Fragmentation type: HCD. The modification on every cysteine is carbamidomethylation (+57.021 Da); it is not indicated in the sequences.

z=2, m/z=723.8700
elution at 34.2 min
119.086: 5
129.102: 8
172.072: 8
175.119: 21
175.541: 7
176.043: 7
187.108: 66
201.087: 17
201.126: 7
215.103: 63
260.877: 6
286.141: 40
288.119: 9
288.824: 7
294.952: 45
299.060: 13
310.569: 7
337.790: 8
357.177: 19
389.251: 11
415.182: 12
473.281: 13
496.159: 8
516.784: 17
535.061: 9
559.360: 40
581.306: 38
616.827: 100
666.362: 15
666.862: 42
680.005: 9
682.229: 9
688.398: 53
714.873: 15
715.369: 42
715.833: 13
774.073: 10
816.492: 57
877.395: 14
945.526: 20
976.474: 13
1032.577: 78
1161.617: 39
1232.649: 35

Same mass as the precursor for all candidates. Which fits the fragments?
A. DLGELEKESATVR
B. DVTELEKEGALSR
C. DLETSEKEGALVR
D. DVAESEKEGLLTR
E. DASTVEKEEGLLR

D

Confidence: 90%
Peak identities:
616.827,y11++
1032.577,y9
187.108,a2
215.103,b2
816.492,y7
688.398,y6
715.369,precursor-NH3++
286.141,b3
559.360,y5
1161.617,y10
581.306,y10++
1232.649,y11
175.119,y1
945.526,y8
201.087,internal AE
516.784,y9++
666.362,y12++
714.873,precursor-H2O++
415.182,b4
389.251,y3
288.119,internal AES